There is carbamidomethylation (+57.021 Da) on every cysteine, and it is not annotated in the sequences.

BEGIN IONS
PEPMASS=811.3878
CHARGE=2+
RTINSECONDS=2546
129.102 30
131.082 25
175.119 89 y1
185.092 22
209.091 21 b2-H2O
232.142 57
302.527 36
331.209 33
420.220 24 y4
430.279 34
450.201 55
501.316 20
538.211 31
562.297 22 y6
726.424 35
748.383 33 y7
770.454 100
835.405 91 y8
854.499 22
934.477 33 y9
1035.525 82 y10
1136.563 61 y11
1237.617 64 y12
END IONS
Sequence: EPGTTTTVSWAAGTSR 0.90
Chemical formula: C68H108N20O26; Precursor error: -8.2 ppm; Cleavages seen: 9 of 15; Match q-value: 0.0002; Precursor neutral mass: 1620.761 Da; Residues the ladder does not order: E1-T4, G13-S15

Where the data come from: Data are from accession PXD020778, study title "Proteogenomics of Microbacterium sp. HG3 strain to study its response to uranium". Species of origin: Microbacterium sp. Conditions of this sample: strain: HG3. The protein sample was treated with trypsin for digestion. Acquired on Q Exactive HF.